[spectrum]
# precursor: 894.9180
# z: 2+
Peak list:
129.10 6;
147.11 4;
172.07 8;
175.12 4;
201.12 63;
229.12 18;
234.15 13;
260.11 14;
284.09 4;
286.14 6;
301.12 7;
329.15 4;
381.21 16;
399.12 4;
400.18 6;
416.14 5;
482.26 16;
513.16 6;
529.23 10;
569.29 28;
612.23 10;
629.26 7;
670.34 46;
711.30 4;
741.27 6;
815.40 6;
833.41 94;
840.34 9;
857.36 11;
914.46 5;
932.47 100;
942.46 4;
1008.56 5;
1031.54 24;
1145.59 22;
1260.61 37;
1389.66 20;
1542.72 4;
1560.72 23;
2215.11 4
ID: DIGNEDNVVYTSTFSK
Posterior probability: 99%
Also possible: none
Modified residues: none
Molecular formula: C77H117N19O30
Share of listed intensity explained: 90%
Bonds covered: 14 of 15
Measured neutral mass: 1787.821 Da
Matched peaks:
y1: 147.11
y2: 234.15
y3: 381.21
y4: 482.26
y5: 569.29
y6: 670.34
y7: 833.41
y8: 932.47
y9: 1031.54
y10: 1145.59
y11: 1260.61
y12: 1389.66
y14: 1560.72
b2: 229.12
b3: 286.14
b4: 400.18
b5: 529.23
b8: 857.36
y1-H2O: 129.10
y7-H2O: 815.40
y8-H2O: 914.46
y14-H2O: 1542.72
b7-NH3: 741.27
b8-NH3: 840.34
a2: 201.12
internal GN: 172.07
internal GNE: 301.12
internal DNV: 329.15
internal GNED: 416.14

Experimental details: The sample analysed here came from Enterobacter cloacae. The sample: strain: ATCC 23355; material: cell lysate; extract: streptavidin enrichment of click-labelled proteins. Digestion protease: trypsin. The peptides were measured on Q Exactive Plus. Processing: isotope clusters collapsed and converted to charge 1; other peaks left as measured.